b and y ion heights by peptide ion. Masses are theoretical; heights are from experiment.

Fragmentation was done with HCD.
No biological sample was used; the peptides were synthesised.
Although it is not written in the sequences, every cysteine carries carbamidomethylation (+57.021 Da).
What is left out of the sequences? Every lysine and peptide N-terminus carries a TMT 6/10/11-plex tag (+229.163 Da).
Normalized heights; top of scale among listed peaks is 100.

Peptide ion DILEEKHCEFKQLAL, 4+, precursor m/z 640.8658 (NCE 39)
-----
1) 948.61,5.00 (y6)
2) 880.46,4.00 (b10^2+)
3) 829.45,15.00 (b5)
4) 806.92,4.00 (b9^2+)
5) 801.54,5.00 (y5)
6) 706.39,8.00 (b11^3+)
7) 700.41,22.00 (b4)
8) 662.39,40.99 (b7^2+)
9) 593.86,100.00 (b6^2+)
10) 587.31,10.00 (b10^3+)
11) 571.37,24.00 (b3)
12) 538.29,28.00 (b9^3+)
13) 495.27,18.01 (b8^3+)
14) 458.28,30.00 (b2)
15) 441.93,18.99 (b7^3+)
16) 345.20,43.99 (b1)
17) 203.14,7.00 (y2)
18) 132.10,11.00 (y1)
-----

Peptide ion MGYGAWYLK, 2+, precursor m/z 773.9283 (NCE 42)
-----
1) 1186.65,3.00 (y8)
2) 1171.58,2.00 (b8)
3) 1129.62,1.00 (y7)
4) 1058.50,11.00 (b7)
5) 966.56,6.00 (y6)
6) 909.54,3.00 (y5)
7) 895.43,24.00 (b6)
8) 838.50,11.00 (y4)
9) 709.35,56.98 (b5)
10) 652.42,31.01 (y3)
11) 638.32,47.00 (b4)
12) 581.30,26.00 (b3)
13) 489.36,45.00 (y2)
14) 418.23,56.01 (b2)
15) 376.28,100.00 (y1)
16) 361.21,58.01 (b1)
-----

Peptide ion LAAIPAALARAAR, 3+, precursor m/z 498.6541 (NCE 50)
-----
1) 896.54,7.00 (y9)
2) 799.49,2.00 (y8)
3) 766.50,2.00 (b6)
4) 728.45,1.00 (y7)
5) 598.41,31.01 (b4)
6) 544.33,1.00 (y5)
7) 485.33,93.02 (b3)
8) 448.77,9.00 (y9^2+)
9) 414.29,100.00 (b2)
10) 364.73,1.00 (y7^2+)
11) 343.25,45.00 (b1)
12) 329.21,2.00 (y6^2+)
13) 317.19,11.00 (y3)
14) 272.67,1.00 (y5^2+)
15) 246.16,4.00 (y2)
16) 175.12,30.00 (y1)
-----

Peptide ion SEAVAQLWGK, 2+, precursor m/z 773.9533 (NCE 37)
-----
1) 1230.70,5.00 (y9)
2) 1171.63,5.00 (b9)
3) 1114.61,9.00 (b8)
4) 1101.66,11.00 (y8)
5) 1030.62,13.00 (y7)
6) 931.56,40.99 (y6)
7) 928.53,47.00 (b7)
8) 860.52,21.00 (y5)
9) 815.45,89.99 (b6)
10) 732.46,38.99 (y4)
11) 687.39,62.99 (b5)
12) 619.38,77.00 (y3)
13) 616.35,85.01 (b4)
14) 517.28,100.00 (b3)
15) 446.24,71.00 (b2)
16) 433.30,83.01 (y2)
17) 376.28,31.01 (y1)
18) 317.20,27.00 (b1)
-----

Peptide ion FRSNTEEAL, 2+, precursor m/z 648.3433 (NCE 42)
-----
1) 1093.55,15.00 (b7)
2) 964.50,21.00 (b6)
3) 835.46,6.00 (b5)
4) 734.41,6.00 (b4)
5) 620.37,6.00 (b3)
6) 582.80,17.00 (b8^2+)
7) 547.28,100.00 (b7^2+)
8) 482.76,87.01 (b6^2+)
9) 418.23,12.00 (b5^2+)
10) 377.24,14.00 (b1)
11) 367.71,13.00 (b4^2+)
12) 203.14,33.01 (y2)
13) 132.10,64.99 (y1)
-----

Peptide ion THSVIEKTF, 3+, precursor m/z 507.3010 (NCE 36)
-----
1) 1052.62,2.00 (y7)
2) 965.59,7.00 (y6)
3) 896.50,4.00 (b6)
4) 866.52,81.01 (y5)
5) 767.46,7.00 (b5)
6) 753.43,100.00 (y4)
7) 654.38,47.00 (b4)
8) 627.38,11.00 (b7^2+)
9) 624.39,62.01 (y3)
10) 555.31,87.99 (b3)
11) 468.28,64.99 (b2)
12) 448.76,4.00 (b6^2+)
13) 384.23,7.00 (b5^2+)
14) 331.22,20.00 (b1)
15) 327.69,24.00 (b4^2+)
16) 278.16,100.00 (b3^2+)
17) 267.13,10.00 (y2)
18) 234.64,56.01 (b2^2+)
19) 166.09,12.00 (y1)
-----

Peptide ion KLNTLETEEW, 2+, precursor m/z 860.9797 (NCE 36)
-----
1) 1387.82,7.00 (b8)
2) 1258.78,6.00 (b7)
3) 1157.73,18.99 (b6)
4) 1028.69,13.00 (b5)
5) 915.60,13.00 (b4)
6) 814.56,14.00 (b3)
7) 758.93,28.00 (b9^2+)
8) 700.51,7.00 (b2)
9) 694.41,45.00 (b8^2+)
10) 629.89,47.00 (b7^2+)
11) 587.43,20.00 (b1)
12) 579.37,100.00 (b6^2+)
13) 514.85,39.99 (b5^2+)
14) 334.14,2.00 (y2)
15) 205.10,12.00 (y1)
-----

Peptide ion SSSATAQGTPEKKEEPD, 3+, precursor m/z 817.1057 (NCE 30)
-----
1) 802.44,100.00 (b12^2+)
2) 715.40,100.00 (y8^2+)
-----

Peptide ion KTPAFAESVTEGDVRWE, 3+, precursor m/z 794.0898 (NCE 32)
-----
1) 1524.70,2.44 (y13)
2) 1377.63,4.88 (y12)
3) 1306.59,7.32 (y11)
4) 1203.71,4.88 (b7)
5) 1177.55,14.64 (y10)
6) 1090.52,7.32 (y9)
7) 1074.67,2.44 (b6)
8) 1003.63,4.88 (b5)
9) 991.45,26.83 (y8)
10) 896.48,29.27 (b13^2+)
11) 890.40,12.19 (y7)
12) 856.57,4.88 (b4)
13) 838.97,4.88 (b12^2+)
14) 810.46,4.88 (b11^2+)
15) 761.36,19.51 (y6)
16) 745.93,9.75 (b10^2+)
17) 704.34,2.44 (y5)
18) 695.41,17.08 (b9^2+)
19) 688.48,7.32 (b2)
20) 645.88,63.43 (b8^2+)
21) 602.36,58.54 (b7^2+)
22) 589.31,100.00 (y4)
23) 587.43,17.08 (b1)
24) 537.84,41.46 (b6^2+)
25) 502.32,41.46 (b5^2+)
26) 490.24,2.44 (y3)
27) 428.79,34.16 (b4^2+)
28) 344.74,14.64 (b2^2+)
29) 334.14,4.88 (y2)
30) 294.22,7.32 (b1^2+)
31) 148.06,4.88 (y1)
-----

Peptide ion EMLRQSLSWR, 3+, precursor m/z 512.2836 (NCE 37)
-----
1) 1176.63,4.65 (y9)
2) 1174.65,8.14 (b8)
3) 974.53,4.65 (b6)
4) 776.40,58.15 (y6)
5) 680.87,27.91 (b9^2+)
6) 648.35,65.14 (y5)
7) 603.34,44.19 (b3)
8) 588.82,55.81 (y9^2+)
9) 587.83,79.05 (b8^2+)
10) 561.31,34.89 (y4)
11) 544.31,29.08 (b7^2+)
12) 523.30,9.30 (y8^2+)
13) 490.25,88.38 (b2)
14) 487.77,20.94 (b6^2+)
15) 466.76,4.65 (y7^2+)
16) 448.23,54.64 (y3)
17) 444.25,9.30 (b5^2+)
18) 380.22,47.68 (b4^2+)
19) 361.20,15.11 (y2)
20) 359.21,61.62 (b1)
21) 175.12,100.00 (y1)
-----

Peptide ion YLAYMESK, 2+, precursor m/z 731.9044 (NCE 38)
-----
1) 1087.53,2.00 (b7)
2) 1070.58,9.00 (y7)
3) 1000.50,7.00 (b6)
4) 957.49,15.00 (y6)
5) 886.45,15.00 (y5)
6) 871.46,8.00 (b5)
7) 740.42,24.00 (b4)
8) 723.39,21.00 (y4)
9) 592.35,18.99 (y3)
10) 577.35,49.00 (b3)
11) 506.32,52.00 (b2)
12) 463.31,43.99 (y2)
13) 393.23,100.00 (b1)
14) 376.28,25.00 (y1)
-----

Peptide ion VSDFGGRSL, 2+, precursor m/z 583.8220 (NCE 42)
-----
1) 838.41,15.00 (y8)
2) 792.41,13.00 (b6)
3) 751.37,4.00 (y7)
4) 735.39,15.00 (b5)
5) 678.37,13.00 (b4)
6) 636.35,71.00 (y6)
7) 531.30,100.00 (b3)
8) 518.27,6.00 (b8^2+)
9) 489.28,7.00 (y5)
10) 474.76,16.00 (b7^2+)
11) 432.26,2.00 (y4)
12) 416.27,10.00 (b2)
13) 376.19,5.00 (y7^2+)
14) 375.24,2.00 (y3)
15) 329.24,27.00 (b1)
16) 219.13,18.01 (y2)
17) 132.10,11.00 (y1)
-----

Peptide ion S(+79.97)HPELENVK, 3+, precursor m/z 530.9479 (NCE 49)
-----
1) 831.51,5.00 (y5)
2) 760.32,1.00 (b4)
3) 718.43,12.00 (y4)
4) 589.39,23.00 (y3)
5) 534.23,16.00 (b2)
6) 475.34,32.01 (y2)
7) 397.17,26.00 (b1)
8) 380.67,28.00 (b4^2+)
9) 376.28,100.00 (y1)
10) 316.14,9.00 (b3^2+)
11) 267.62,17.00 (b2^2+)
-----

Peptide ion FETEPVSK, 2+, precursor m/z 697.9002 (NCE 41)
-----
1) 1019.52,5.00 (b7)
2) 1018.56,10.00 (y7)
3) 932.49,10.00 (b6)
4) 889.52,13.00 (y6)
5) 833.42,12.00 (b5)
6) 788.47,10.00 (y5)
7) 736.37,56.98 (b4)
8) 659.43,100.00 (y4)
9) 607.33,29.00 (b3)
10) 562.38,6.00 (y3)
11) 506.28,50.98 (b2)
12) 463.31,50.98 (y2)
13) 377.24,32.01 (b1)
14) 376.28,26.00 (y1)
-----